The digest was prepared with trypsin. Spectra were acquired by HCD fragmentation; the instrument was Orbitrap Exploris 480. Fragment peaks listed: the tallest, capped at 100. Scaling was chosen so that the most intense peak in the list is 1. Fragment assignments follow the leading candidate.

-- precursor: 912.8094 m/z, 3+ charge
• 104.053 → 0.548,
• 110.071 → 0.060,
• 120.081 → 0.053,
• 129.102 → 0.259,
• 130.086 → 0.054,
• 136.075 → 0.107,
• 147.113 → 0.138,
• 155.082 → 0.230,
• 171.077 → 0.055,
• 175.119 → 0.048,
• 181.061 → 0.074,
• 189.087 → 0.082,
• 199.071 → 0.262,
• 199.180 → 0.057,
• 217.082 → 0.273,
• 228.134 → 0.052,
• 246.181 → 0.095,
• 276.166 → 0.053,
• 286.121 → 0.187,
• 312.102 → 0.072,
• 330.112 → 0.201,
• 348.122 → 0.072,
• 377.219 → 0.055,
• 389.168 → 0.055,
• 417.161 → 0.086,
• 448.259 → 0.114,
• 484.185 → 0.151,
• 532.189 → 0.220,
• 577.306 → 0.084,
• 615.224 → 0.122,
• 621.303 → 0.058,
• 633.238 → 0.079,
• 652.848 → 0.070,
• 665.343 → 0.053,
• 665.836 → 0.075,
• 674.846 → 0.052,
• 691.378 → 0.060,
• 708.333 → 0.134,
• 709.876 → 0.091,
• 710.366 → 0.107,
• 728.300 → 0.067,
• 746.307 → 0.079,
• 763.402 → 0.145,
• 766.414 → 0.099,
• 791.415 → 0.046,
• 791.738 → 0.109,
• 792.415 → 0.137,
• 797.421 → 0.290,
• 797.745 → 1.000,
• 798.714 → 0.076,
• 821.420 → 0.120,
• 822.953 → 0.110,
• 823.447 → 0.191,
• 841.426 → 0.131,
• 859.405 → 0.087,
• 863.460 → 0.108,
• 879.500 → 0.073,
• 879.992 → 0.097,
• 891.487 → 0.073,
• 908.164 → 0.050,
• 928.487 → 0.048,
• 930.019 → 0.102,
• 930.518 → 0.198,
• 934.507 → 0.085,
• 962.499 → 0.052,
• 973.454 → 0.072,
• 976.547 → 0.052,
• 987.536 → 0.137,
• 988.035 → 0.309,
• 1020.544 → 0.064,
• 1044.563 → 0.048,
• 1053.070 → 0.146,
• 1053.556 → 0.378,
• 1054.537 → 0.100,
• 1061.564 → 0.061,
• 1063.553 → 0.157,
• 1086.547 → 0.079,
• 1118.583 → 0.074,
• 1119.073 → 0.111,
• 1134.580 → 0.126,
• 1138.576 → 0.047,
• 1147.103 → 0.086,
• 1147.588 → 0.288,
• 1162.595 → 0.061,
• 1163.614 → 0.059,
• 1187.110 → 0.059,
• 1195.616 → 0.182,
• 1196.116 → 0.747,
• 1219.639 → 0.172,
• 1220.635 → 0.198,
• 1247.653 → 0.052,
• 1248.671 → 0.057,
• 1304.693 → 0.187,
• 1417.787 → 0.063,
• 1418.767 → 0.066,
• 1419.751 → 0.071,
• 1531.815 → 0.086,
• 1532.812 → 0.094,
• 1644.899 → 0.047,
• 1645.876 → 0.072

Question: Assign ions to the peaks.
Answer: 175.119 is y1 | 276.166 is y2 | 621.303 is y5 | 708.333 is y6 | 821.420 is y7 | 934.507 is y8 | 1063.553 is y9 | 1162.595 is y10 | 1219.639 is y11 | 962.499 is b9 | 1061.564 is b10 | 1118.583 is b11 | 709.876 is b15 2+ | 1020.544 is y21-H2O 2+ | 665.343 is b14-H2O 2+ | 665.836 is b14-NH3 2+ | 104.053 is imm. M | 110.071 is imm. H | 1220.635 is y11 isotope

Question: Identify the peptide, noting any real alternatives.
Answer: MNQAPHVAIVGATGAVGVEILSCLETR
Assignment confidence: 99%
Apparently also in the isolation window: ESMPGMMDTILNLGLNEKSVEAMVK [z=3] - 147.113 is y1 | 217.082 is b2 | 246.181 is y2 | 348.122 is b3 | 448.259 is y4 | 577.306 is y5 | 633.238 is b6 | 763.402 is y7 | 1134.580 is y10 | 1304.693 is y12 | 1531.815 is y14 | 1644.899 is y15